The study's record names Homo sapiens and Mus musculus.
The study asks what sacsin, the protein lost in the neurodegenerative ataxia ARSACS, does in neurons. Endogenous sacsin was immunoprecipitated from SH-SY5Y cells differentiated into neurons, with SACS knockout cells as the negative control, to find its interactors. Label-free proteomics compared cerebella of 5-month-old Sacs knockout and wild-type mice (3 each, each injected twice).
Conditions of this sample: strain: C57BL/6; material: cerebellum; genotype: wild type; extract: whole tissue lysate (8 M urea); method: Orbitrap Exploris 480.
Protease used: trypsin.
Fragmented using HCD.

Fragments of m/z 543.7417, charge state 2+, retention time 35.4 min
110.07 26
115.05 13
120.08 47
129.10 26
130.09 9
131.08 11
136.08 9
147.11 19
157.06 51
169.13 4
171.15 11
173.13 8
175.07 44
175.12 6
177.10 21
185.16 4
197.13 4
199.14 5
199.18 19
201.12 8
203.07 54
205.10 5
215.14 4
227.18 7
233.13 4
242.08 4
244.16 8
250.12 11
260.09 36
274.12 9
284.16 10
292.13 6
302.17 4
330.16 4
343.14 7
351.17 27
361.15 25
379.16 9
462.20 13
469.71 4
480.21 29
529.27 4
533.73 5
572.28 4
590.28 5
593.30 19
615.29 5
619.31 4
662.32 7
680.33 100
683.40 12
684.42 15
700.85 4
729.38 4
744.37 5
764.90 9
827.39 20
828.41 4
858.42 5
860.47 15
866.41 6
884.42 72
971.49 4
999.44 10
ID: SDGFSIETCK (prob. 0.99)
Modifications: none | Formula: C45H71N11O18S | Calculated monoisotopic mass: 1085.4699 Da | Mass error: -1.0 ppm | Backbone bonds with an ion: 9 of 9 | Precursor neutral mass: 1085.469 Da
Matched peaks:
147.11 y1
250.12 y2
351.17 y3
480.21 y4
593.30 y5
680.33 y6
827.39 y7
884.42 y8
999.44 y9
203.07 b2
260.09 b3
129.10 y1-H2O
130.09 y1-NH3
462.20 y4-H2O
662.32 y6-H2O
866.41 y8-H2O
242.08 b3-H2O
175.07 a2
173.13 SI-CO internal
177.10 GF-CO internal
201.12 SI internal
205.10 GF internal
274.12 GFS-H2O internal
292.13 GFS internal
330.16 SIE internal
120.08 immonium F